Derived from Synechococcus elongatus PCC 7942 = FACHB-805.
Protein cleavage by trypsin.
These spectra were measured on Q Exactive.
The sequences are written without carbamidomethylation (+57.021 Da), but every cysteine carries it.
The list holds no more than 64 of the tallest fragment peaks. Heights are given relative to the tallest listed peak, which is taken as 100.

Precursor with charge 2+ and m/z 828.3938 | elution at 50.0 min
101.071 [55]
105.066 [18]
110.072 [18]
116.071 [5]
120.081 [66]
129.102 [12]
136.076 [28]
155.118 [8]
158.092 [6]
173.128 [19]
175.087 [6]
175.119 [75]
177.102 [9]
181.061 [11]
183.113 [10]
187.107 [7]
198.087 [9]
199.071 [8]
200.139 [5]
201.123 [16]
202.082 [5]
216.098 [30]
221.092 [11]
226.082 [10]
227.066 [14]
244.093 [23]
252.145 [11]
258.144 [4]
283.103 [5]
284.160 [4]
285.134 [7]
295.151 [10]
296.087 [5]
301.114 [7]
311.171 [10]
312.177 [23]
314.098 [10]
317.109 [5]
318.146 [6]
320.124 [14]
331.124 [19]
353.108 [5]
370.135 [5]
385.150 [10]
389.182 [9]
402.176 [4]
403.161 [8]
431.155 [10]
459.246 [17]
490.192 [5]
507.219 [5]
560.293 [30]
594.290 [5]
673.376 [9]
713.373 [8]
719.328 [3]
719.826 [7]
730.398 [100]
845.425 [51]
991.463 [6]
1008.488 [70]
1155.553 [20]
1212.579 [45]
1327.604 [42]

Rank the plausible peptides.
LSQDGFYDGLTFHR (prob. 99%)

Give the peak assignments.
101.071 = imm(Q), 110.072 = imm(H), 120.081 = imm(F), 136.076 = imm(Y), 158.092 = y1-NH3, 173.128 = a2, 175.119 = y1, 183.113 = b2-H2O, 198.087 = internal-SQ-H2O, 201.123 = b2, 216.098 = internal-SQ, 244.093 = internal-QD, 285.134 = internal-FH, 295.151 = y2-NH3, 301.114 = internal-QDG, 311.171 = b3-H2O, 312.177 = y2, 320.124 = internal-DGF, 331.124 = internal-SQD, 459.246 = y3, 560.293 = y4, 673.376 = y5, 713.373 = y6-NH3, 719.328 = y12-H2O++, 719.826 = y12-NH3++, 730.398 = y6, 845.425 = y7, 991.463 = y8-NH3, 1008.488 = y8, 1155.553 = y9, 1212.579 = y10, 1327.604 = y11

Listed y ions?
y1, y2, y3, y4, y5, y6, y7, y8, y9, y10 and y11.

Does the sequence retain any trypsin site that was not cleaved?
The peptide contains none.

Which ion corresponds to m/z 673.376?
At m/z 673.376: y5, corresponding to the last 5 residues (LTFHR), charge 1+.